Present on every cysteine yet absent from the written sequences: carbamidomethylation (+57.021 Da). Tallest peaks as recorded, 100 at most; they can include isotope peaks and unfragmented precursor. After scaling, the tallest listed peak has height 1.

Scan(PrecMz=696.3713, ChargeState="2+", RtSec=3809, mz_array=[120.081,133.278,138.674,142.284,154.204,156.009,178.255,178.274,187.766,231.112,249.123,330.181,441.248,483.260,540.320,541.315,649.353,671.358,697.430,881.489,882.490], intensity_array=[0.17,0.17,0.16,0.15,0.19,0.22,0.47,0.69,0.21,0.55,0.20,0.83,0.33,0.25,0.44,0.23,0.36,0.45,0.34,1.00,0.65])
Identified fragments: {"120.081": "imm(F)", "231.112": "b2-18", "249.123": "b2", "330.181": "b3-18", "441.248": "y9^2+", "671.358": "y7", "881.489": "y9", "882.490": "y9 isotope"}
Ranked matches:
* FTVYPIMPAAGPK [fairly confident, 90%]
Mass error: -2.8 ppm | Backbone bonds with an ion: 3 of 12 | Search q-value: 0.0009 | Measured neutral mass: 1390.728 Da

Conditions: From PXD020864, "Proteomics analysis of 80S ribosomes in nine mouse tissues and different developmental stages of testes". The sample was taken from Mus musculus. Cleaved with trypsin. Data were collected with HCD fragmentation on Orbitrap Fusion Lumos.